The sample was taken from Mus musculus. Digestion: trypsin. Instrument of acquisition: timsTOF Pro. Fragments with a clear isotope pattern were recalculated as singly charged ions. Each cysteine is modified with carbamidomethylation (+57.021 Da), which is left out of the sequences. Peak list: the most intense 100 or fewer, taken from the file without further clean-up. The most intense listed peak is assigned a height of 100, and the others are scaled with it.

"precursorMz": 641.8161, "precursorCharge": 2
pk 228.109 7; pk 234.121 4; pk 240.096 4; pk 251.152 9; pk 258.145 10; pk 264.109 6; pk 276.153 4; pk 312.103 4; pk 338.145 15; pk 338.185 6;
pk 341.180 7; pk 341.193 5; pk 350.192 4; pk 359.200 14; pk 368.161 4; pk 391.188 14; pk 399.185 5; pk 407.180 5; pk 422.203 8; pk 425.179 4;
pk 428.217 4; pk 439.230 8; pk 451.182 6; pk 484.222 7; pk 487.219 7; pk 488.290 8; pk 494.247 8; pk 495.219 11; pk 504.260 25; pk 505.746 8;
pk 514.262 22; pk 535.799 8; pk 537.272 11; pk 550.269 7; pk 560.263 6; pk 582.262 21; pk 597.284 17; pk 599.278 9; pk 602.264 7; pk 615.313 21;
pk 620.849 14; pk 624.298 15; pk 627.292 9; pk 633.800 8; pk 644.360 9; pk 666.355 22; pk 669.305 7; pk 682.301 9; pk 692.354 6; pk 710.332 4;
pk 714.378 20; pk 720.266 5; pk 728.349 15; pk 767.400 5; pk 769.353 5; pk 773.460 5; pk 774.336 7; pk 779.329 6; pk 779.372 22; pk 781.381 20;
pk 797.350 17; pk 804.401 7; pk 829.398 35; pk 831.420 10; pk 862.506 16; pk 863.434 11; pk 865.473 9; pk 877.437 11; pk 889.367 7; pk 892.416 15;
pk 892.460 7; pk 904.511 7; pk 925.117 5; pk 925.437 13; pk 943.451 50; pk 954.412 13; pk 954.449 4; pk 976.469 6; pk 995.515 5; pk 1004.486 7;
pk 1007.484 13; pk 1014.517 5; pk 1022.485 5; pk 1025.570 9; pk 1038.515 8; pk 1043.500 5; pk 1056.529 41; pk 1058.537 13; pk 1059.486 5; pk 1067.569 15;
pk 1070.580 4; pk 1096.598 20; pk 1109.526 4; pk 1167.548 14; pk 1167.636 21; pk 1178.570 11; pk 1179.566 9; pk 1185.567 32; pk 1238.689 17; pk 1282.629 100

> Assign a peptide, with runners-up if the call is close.
PEINTSHLDEK 0.99

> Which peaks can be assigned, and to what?
258.145 = y2-H2O+, 276.153 = y2+, 391.188 = y3+, 439.230 = int TSHL, 495.219 = int HLDE, 504.260 = y4+, 537.272 = b5-H2O+, 624.298 = b6-H2O+, 710.332 = y6-H2O+, 728.349 = y6+, 779.372 = b7+, 829.398 = y7+, 892.460 = b8+, 925.437 = y8-H2O+, 943.451 = y8+, 1007.484 = b9+, 1038.515 = y9-H2O+, 1056.529 = y9+, 1167.548 = y10-H2O+, 1185.567 = y10+, 1282.629 = precursor+

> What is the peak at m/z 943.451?
The signal at m/z 943.451 is annotated y8+: the last 8 residues (NTSHLDEK), charge 1+.

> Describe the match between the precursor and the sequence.
The calculated m/z comes out at 641.8173, for an error of -1.9 ppm.

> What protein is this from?
Isopentenyl-diphosphate Delta-isomerase 1 (Idi1, P58044), residues 2 to 12.

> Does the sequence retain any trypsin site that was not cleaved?
Missed sites: 0.